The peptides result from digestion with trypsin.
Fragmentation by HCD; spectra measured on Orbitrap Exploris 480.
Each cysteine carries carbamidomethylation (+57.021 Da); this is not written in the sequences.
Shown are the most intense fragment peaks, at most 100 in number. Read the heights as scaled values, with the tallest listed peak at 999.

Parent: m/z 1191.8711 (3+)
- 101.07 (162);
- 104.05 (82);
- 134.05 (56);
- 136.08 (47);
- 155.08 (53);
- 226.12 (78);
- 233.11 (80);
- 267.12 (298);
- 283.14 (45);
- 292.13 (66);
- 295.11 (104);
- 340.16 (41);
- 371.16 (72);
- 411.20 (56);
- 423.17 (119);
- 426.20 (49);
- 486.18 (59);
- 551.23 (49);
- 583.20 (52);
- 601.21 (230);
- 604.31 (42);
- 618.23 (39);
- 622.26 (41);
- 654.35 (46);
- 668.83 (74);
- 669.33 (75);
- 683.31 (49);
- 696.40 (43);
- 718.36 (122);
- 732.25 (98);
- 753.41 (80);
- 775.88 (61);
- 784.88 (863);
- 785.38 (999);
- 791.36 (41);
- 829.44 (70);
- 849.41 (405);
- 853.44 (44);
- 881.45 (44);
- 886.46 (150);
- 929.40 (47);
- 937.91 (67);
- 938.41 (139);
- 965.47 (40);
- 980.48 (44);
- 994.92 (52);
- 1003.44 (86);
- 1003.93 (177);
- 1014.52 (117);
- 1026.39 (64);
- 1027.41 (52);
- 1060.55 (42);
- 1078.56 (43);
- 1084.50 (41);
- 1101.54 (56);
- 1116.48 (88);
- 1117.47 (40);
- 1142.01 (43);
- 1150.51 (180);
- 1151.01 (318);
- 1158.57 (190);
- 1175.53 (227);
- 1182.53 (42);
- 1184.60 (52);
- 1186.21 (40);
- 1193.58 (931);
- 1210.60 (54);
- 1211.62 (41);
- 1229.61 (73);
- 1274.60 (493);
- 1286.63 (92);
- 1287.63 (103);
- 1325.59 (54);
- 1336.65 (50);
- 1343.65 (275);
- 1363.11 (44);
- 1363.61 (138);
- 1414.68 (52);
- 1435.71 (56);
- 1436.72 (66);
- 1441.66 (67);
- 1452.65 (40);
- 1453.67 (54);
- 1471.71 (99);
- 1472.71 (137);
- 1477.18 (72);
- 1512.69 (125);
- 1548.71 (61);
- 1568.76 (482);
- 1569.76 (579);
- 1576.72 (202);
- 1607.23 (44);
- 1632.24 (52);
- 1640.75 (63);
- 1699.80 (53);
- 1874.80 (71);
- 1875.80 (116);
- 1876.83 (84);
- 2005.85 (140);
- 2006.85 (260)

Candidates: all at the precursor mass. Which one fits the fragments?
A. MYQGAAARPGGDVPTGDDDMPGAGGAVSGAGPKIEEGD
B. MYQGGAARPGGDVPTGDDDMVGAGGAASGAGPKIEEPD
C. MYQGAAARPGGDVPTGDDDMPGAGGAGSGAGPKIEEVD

Candidate C, MYQGAAARPGGDVPTGDDDMPGAGGAGSGAGPKIEEVD.

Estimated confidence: near certain
Labelled peaks: 134.05 is y1, 233.11 is y2, 829.44 is y7, 886.46 is y8, 1014.52 is y10, 1101.54 is y11, 1158.57 is y12, 1229.61 is y13, 1286.63 is y14, 1343.65 is y15, 1414.68 is y16, 1471.71 is y17, 1568.76 is y18, 784.88 is y18++, 1699.80 is y19, 1150.51 is y25++, 1363.11 is y30++, 295.11 is b2, 423.17 is b3, 551.23 is b5, 622.26 is b6, 849.41 is b8, 1175.53 is b12, 1274.60 is b13, 1472.71 is b15, 1874.80 is b19, 937.91 is b19++, 2005.85 is b20, 1003.44 is b20++, 775.88 is y18-H2O++, 1142.01 is y25-NH3++, 1512.69 is b16-NH3, 929.40 is b19-NH3++, 994.92 is b20-NH3++, 267.12 is a2, 1186.21 is p-NH3+++, 155.08 is internal-PG, 226.12 is internal-PGA, 283.14 is internal-PGAG, 292.13 is internal-YQ, 371.16 is internal-PTGD, 411.20 is internal-PGAGGA, 426.20 is internal-PGGDV, 486.18 is internal-PTGDD, 601.21 is internal-PTGDDD, 696.40 is internal-PKIEEV, 101.07 is imm Q, 104.05 is imm M, 136.08 is imm Y, 785.38 is y18++ iso1, 938.41 is b19++ iso1, 1151.01 is y25++ iso1, 1287.63 is y14 iso1, 1363.61 is y30++ iso1, 1569.76 is y18 iso1, 1875.80 is b19 iso1, 2006.85 is b20 iso1